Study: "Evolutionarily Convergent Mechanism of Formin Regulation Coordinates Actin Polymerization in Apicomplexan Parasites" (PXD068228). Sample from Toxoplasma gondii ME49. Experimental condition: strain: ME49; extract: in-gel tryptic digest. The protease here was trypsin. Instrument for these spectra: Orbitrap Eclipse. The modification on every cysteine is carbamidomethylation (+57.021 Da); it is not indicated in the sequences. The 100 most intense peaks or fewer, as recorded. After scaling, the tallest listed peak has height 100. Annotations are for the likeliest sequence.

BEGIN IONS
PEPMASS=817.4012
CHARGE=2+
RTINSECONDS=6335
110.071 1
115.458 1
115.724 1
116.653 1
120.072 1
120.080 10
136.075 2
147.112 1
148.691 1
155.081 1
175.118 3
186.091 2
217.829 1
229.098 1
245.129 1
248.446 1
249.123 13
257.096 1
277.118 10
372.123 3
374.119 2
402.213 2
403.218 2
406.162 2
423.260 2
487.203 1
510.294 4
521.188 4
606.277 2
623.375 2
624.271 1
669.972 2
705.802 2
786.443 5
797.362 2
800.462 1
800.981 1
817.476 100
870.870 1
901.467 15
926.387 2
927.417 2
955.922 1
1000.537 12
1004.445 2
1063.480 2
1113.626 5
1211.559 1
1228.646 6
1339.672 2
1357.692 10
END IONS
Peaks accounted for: 147.11: y1, 423.26: y3, 510.29: y4, 623.38: y5, 786.44: y6, 901.47: y7, 1000.54: y8, 1113.63: y9, 1228.65: y10, 1357.69: y11, 277.12: b2, 406.16: b3, 521.19: b4, 1211.56: b10, 1339.67: y11-H2O, 249.12: a2, 374.12: internal EED, 487.20: internal EEDL, 120.08: imm F, 136.08: imm Y
Match: FEEDLVDYISYLK, almost certain
Modified residues: none
Molecular formula: C77H112N14O25
Theoretical neutral mass: 1632.7923 Da
Precursor error: -2.7 ppm
Share of listed intensity explained: 43%
Bond coverage: 10 of 12
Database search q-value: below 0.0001
From protein: Splicesome-associated protein, putative (TGME49_221950, A0A125YUB5)
Location: 223-235
Precursor neutral mass: 1632.788 Da
Stretches of unproven order: F1-E2, Y11-L12